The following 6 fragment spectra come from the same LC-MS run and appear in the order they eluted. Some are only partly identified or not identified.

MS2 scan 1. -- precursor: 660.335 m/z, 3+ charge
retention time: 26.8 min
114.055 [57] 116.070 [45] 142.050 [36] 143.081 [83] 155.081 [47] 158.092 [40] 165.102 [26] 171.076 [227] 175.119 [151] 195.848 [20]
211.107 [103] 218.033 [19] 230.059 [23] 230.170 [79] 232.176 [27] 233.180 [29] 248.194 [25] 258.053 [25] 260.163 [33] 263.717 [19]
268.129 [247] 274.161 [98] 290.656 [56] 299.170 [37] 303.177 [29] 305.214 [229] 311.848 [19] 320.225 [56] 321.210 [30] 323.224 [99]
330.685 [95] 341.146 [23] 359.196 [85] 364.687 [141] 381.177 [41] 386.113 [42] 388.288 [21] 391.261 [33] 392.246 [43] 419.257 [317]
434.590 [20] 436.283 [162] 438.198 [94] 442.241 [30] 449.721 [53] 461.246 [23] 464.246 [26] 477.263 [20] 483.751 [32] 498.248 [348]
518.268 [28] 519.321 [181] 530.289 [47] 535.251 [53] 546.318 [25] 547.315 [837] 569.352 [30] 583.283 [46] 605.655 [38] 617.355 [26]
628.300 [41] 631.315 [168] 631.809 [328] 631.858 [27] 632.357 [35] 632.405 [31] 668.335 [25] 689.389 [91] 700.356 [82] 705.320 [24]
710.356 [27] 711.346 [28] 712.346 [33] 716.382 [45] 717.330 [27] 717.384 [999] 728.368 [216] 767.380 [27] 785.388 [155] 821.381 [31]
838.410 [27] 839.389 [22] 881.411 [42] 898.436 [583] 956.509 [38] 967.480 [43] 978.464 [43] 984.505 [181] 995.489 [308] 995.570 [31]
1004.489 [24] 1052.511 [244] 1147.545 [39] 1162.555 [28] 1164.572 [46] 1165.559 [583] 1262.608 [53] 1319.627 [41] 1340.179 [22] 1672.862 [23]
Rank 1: [+304.2071]-NQP[+15.9949]GPP[+15.9949]GPP[+15.9949]GPP[+15.9949]GSAGAR
ID confidence: 90%
Competing matches: none close
PTMs: a TMTpro tag on the N-terminus, oxidation on P3, oxidation on P6, oxidation on P9 and oxidation on P12 | Residues whose order the peaks leave open: S14-A15, G16-A17
Annotated peaks: 175.12 y1; 303.18 y3; 461.25 y5; 518.27 y6; 631.32 y7; 728.37 y8; 364.69 y8(2+); 785.39 y9; 898.44 y10; 449.72 y10(2+); 995.49 y11; 498.25 y11(2+); 1052.51 y12; 1165.56 y13; 583.28 y13(2+); 1262.61 y14; 631.81 y14(2+); 1319.63 y15; 419.26 b1; 547.32 b2; 717.38 b4; 984.51 b7; 158.09 y1-17; 710.36 y8-18; 711.35 y8-17; 767.38 y9-18; 881.41 y10-17; 978.46 y11-17; 1147.55 y13-18; 530.29 b2-17; 700.36 b4-17; 967.48 b7-17; 391.26 a1; 519.32 a2; 689.39 a4; 956.51 a7; 143.08 internal P[+15.9949]G-28; 155.08 internal GP; 171.08 internal P[+15.9949]G; 211.11 internal PP[+15.9949]; 268.13 internal P[+15.9949]GP; 381.18 internal P[+15.9949]GPP[+15.9949]; 438.20 internal P[+15.9949]GPP[+15.9949]G; 535.25 internal P[+15.9949]GPP[+15.9949]GP; 305.21 intact tag

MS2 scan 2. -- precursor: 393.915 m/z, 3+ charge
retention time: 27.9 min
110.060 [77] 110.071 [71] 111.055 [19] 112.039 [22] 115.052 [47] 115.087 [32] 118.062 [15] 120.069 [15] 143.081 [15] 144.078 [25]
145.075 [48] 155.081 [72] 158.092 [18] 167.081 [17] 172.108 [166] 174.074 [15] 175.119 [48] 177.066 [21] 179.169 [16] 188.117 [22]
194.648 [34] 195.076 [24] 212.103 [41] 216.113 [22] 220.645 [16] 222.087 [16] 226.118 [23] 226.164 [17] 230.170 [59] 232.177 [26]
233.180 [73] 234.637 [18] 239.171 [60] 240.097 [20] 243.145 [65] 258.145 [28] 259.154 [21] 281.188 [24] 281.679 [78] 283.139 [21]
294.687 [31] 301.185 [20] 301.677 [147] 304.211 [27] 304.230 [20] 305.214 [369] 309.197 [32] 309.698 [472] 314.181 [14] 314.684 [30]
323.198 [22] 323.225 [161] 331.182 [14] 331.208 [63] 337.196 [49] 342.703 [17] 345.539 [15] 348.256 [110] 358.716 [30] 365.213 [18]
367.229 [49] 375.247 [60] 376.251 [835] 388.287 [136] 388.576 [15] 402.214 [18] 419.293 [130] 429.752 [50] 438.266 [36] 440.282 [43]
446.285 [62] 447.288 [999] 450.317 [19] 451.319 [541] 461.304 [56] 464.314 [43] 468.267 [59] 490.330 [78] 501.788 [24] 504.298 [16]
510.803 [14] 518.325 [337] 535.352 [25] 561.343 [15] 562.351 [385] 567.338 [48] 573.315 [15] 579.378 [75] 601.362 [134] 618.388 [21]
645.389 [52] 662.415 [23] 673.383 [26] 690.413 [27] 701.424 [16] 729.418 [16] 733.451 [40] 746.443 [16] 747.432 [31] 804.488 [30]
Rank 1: [+304.2071]-AAGPAGK[+304.2071]
ID confidence: 60%
Competing matches: none close
Annotated peaks: 451.32 y1; 226.16 y1(2+); 579.38 y3; 733.45 y5; 367.23 y5(2+); 804.49 y6; 376.25 b1; 447.29 b2; 601.36 b4; 729.42 b6; 490.33 y2-18; 562.35 y3-17; 281.68 y3-17(2+); 358.72 y5-17(2+); 348.26 a1; 419.29 a2; 701.42 a6; 155.08 internal GP; 226.12 internal AGP; 283.14 internal GPAG; 305.21 intact tag

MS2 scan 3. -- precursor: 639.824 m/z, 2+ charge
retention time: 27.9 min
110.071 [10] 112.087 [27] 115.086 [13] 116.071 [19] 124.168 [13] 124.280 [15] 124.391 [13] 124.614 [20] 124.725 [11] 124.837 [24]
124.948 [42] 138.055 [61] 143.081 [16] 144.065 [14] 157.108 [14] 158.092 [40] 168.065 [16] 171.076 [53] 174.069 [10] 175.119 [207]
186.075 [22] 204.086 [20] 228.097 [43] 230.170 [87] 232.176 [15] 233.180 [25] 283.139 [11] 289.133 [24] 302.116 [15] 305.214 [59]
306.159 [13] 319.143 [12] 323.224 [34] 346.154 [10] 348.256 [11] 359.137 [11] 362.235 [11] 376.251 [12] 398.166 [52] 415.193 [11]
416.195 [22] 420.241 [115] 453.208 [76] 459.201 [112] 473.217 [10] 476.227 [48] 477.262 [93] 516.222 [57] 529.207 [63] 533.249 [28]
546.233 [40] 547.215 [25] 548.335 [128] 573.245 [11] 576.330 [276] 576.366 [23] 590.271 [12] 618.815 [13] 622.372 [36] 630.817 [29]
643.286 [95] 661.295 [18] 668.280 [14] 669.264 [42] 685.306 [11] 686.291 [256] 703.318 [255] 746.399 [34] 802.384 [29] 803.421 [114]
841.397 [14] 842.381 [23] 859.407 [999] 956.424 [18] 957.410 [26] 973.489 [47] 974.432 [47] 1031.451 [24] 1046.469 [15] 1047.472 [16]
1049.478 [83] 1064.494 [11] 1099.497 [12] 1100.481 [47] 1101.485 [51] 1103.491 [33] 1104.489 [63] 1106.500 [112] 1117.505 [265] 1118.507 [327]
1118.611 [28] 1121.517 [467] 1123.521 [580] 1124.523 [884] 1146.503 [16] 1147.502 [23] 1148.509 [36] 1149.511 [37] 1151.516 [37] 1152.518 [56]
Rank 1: [+304.2071]-DGVP[+15.9949]GGP[+15.9949]GMR
ID confidence: 75%
Competing matches: none close
Annotated peaks: 175.12 y1; 306.16 y2; 476.23 y4; 533.25 y5; 590.27 y6; 703.32 y7; 802.38 y8; 859.41 y9; 420.24 b1; 477.26 b2; 576.33 b3; 746.40 b5; 803.42 b6; 973.49 b8; 157.11 y1-18; 158.09 y1-17; 289.13 y2-17; 346.15 y3-17; 459.20 y4-17; 516.22 y5-17; 573.25 y6-17; 686.29 y7-17; 842.38 y9-17; 548.34 a3; 630.82 precursor-18(2+); 228.10 internal P[+15.9949]GG; 302.12 internal P[+15.9949]GM; 359.14 internal GP[+15.9949]GM; 398.17 internal P[+15.9949]GGP[+15.9949]G; 529.21 internal P[+15.9949]GGP[+15.9949]GM; 112.09 immonium R-17; 305.21 intact tag

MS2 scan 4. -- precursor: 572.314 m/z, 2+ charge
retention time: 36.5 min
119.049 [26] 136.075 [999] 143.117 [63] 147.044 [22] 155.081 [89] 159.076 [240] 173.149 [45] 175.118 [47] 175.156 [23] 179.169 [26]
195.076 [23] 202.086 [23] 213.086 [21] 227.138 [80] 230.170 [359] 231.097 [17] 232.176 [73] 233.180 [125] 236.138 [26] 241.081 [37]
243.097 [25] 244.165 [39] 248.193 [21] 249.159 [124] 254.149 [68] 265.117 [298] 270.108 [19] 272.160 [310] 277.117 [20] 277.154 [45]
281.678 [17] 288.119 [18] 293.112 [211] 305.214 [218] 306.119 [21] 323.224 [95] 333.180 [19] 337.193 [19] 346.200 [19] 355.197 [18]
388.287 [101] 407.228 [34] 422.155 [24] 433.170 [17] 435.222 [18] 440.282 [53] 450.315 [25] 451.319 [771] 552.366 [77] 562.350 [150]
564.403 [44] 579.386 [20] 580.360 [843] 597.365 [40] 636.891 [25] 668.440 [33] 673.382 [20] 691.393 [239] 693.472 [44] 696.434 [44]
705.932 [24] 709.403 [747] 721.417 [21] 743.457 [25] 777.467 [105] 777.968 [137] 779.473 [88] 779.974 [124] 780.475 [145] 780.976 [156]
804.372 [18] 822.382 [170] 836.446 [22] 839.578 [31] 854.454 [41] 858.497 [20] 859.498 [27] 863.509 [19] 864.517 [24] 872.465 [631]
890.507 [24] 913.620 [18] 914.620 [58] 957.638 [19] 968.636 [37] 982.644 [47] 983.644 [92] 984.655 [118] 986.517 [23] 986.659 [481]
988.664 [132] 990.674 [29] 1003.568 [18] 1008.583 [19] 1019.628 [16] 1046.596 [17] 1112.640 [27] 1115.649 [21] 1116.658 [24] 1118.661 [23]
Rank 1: TGIYEEK[+304.2071]
ID confidence: 95%
Competing matches: none close
PTMs: a TMTpro tag on K7 | Residues whose order the peaks leave open: T1-G2
Annotated peaks: 451.32 y1; 580.36 y2; 709.40 y3; 872.47 y4; 159.08 b2; 272.16 b3; 435.22 b4; 562.35 y2-18; 691.39 y3-18; 854.45 y4-18; 254.15 b3-18; 244.17 a3; 407.23 a4; 249.16 internal IY-28; 265.12 internal YE-28; 277.15 internal IY; 293.11 internal YE; 422.16 internal YEE; 136.08 immonium Y; 305.21 intact tag

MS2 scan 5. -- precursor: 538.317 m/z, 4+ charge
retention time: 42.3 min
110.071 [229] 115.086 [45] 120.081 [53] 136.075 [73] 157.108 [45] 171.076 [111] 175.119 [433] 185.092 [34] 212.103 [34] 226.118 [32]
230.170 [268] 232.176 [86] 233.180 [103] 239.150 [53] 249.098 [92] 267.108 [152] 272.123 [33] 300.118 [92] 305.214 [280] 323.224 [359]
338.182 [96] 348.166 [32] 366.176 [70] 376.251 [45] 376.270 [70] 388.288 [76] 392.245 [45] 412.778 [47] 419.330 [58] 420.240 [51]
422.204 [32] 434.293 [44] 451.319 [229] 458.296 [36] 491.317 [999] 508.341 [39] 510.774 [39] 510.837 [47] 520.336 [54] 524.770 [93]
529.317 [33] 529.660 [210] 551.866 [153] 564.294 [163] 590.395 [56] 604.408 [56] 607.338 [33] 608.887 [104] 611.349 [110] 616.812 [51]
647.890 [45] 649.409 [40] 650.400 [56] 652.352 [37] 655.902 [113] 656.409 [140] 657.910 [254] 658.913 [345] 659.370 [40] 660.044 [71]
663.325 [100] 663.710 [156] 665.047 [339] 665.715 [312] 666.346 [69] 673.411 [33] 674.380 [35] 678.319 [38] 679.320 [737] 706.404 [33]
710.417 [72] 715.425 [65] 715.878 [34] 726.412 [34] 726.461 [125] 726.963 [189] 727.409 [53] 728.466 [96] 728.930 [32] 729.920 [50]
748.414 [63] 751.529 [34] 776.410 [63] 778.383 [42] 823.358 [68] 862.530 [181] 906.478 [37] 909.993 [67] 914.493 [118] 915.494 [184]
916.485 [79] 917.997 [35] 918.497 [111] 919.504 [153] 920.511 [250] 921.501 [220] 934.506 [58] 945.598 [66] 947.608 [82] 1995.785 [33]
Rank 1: [+304.2071]-SGDDVRNPSVVVK[+304.2071]R[+14.0157]
ID confidence: 25%
Competing matches: none close
Annotated peaks: 551.87 y7(2+); 608.89 y8(2+); 458.30 y9(3+); 491.32 y10(3+); 529.66 y11(3+); 392.25 b1; 564.29 b3; 679.32 b4; 778.38 b5; 524.77 b7(2+); 616.81 b9(2+); 666.35 b10(2+); 715.88 b11(2+); 604.41 y2-17; 916.49 b6-18; 305.21 intact tag

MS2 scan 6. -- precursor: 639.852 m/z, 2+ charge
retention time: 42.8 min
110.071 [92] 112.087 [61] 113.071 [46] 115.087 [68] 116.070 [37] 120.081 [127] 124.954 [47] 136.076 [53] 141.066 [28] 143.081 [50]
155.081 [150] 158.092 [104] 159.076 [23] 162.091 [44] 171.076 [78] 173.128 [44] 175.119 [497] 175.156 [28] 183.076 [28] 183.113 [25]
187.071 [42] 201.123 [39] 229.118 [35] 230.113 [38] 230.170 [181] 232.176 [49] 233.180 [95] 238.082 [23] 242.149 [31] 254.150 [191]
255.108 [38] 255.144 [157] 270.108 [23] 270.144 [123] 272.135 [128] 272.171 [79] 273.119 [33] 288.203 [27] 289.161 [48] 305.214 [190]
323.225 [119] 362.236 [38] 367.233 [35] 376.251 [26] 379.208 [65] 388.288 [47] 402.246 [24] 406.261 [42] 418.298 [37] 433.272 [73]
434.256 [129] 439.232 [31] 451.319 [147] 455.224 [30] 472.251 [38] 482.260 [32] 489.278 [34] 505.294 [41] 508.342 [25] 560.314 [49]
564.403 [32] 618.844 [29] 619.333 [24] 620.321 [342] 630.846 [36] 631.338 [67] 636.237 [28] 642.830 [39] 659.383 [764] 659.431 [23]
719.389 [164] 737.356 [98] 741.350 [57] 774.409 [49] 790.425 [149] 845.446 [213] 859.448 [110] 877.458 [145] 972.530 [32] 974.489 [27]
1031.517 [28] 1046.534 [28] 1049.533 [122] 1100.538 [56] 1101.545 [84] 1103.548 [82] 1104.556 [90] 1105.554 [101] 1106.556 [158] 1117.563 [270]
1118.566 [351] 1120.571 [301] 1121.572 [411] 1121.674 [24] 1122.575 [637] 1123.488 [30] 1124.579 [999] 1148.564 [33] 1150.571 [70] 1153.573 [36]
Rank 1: [+304.2071]-EADVASLNR
ID confidence: 99%
Competing matches: none close
PTMs: a TMTpro tag on the N-terminus | Residues whose order the peaks leave open: none
Annotated peaks: 175.12 y1; 289.16 y2; 402.25 y3; 489.28 y4; 560.31 y5; 659.38 y6; 774.41 y7; 845.45 y8; 434.26 b1; 505.29 b2; 620.32 b3; 719.39 b4; 790.43 b5; 877.46 b6; 158.09 y1-17; 272.14 y2-17; 472.25 y4-17; 859.45 b6-18; 972.53 b7-18; 406.26 a1; 630.85 precursor-18(2+); 631.34 precursor-17(2+); 112.09 immonium R-17; 305.21 intact tag

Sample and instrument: Derived from Homo sapiens. The proteins were cleaved with trypsin. The instrument was Orbitrap Exploris 480, and the fragmentation method was HCD.